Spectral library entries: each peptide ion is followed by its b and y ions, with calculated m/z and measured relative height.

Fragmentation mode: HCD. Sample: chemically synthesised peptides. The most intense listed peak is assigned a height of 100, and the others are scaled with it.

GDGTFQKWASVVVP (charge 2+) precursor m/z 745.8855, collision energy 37
116.071 100 y1
215.139 32 y2
331.125 7 b4
478.193 4 b5
539.751 4 b10^2+
606.252 9 b6
734.347 11 b7
920.426 11 b8
991.463 18 b9
1078.495 23 b10
1177.564 21 b11
1276.632 6 b12

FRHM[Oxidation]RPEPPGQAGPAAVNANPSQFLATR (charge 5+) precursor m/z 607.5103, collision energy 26
175.119 9 y1
230.648 2 y4^2+
276.167 7 y2
304.182 3 y5^2+
347.204 27 y3
356.512 5 b8^3+
407.870 5 b10^3+
450.556 23 b11^3+
460.253 41 y8^2+
474.235 21 b12^3+
485.737 7 b7^2+
493.242 22 b13^3+
517.275 4 y9^2+
525.593 8 b14^3+
534.264 7 b8^2+
549.272 20 b15^3+
572.951 18 b16^3+
605.974 4 b17^3+
611.301 32 b10^2+
643.988 8 b18^3+
667.667 25 b19^3+
675.330 80 b11^2+
710.849 24 b12^2+
730.386 31 y14^2+
735.415 36 y6
739.359 100 b13^2+
744.372 5 b5
778.913 14 y15^2+
807.423 5 y16^2+
822.447 11 y7
823.404 19 b15^2+
841.425 9 b6
858.923 23 b16^2+
908.457 9 b17^2+
919.500 41 y8
1000.997 5 b19^2+
1033.542 7 y9
1058.019 6 b20^2+
1104.580 3 y10
1218.623 3 y11

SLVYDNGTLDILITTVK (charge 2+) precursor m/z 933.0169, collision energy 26
147.113 7 y1
201.123 100 b2
300.192 75 b3
448.277 51 y4
561.361 22 y5
674.445 30 y6
783.425 27 y14^2+
832.959 17 y15^2+
902.556 24 y8
1015.640 49 y9
1173.709 36 y11
1287.752 24 y12
1402.779 61 y13
1565.842 46 y14

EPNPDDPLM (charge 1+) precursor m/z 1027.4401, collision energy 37
150.058 7 y1
227.103 27 b2
263.142 63 y2
341.146 12 b3
360.195 100 y3
438.198 7 b4
475.222 15 y4
668.252 8 b6
687.302 24 y6

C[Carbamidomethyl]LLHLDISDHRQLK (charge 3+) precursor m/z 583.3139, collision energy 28
147.113 22 y1
274.122 42 b2
341.211 88 y5^2+
387.206 16 b3
498.783 42 y8^2+
524.265 6 b4
556.296 16 y9^2+
612.838 26 y10^2+
637.349 5 b5
681.368 68 y11^2+
737.910 100 y12^2+
744.872 6 b12^2+
752.376 26 b6
865.460 5 b7
883.474 6 y7
1067.519 20 b9

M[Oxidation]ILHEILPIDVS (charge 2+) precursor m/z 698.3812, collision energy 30
106.050 1 y1
205.118 15 y2
261.127 2 b2
320.145 4 y3
377.202 1 b6^2+
433.744 3 b7^2+
482.270 11 b8^2+
511.270 4 b4
530.282 20 y5
596.326 4 b10^2+
640.312 10 b5
643.366 3 y6
753.396 29 b6
866.480 100 b7
1076.617 10 b9
1191.644 35 b10

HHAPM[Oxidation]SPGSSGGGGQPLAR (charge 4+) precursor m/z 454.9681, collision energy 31
175.119 10 y1
228.650 21 y4^2+
246.156 7 y2
295.629 2 b5^2+
339.145 9 b6^2+
354.819 3 b11^3+
359.240 9 y3
373.826 6 b12^3+
392.833 2 b13^3+
416.182 10 b8^2+
443.215 4 b4
456.293 100 y4
459.698 5 b9^2+
503.214 4 b10^2+
531.725 10 b11^2+
560.235 14 b12^2+
584.352 2 y5
588.746 12 b13^2+
617.257 7 b14^2+
677.282 15 b6
831.357 3 b8

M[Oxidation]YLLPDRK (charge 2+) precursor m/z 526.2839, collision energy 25
147.113 1 y1
258.150 1 y4^2+
303.214 15 y2
311.106 37 b2
314.692 1 y5^2+
371.235 2 y6^2+
418.241 3 y3
424.190 75 b3
452.766 1 y7^2+
453.231 1 b7^2+
515.294 100 y4
537.274 18 b4
628.378 56 y5
634.327 1 b5
741.462 45 y6
749.354 2 b6
904.525 5 y7
905.455 1 b7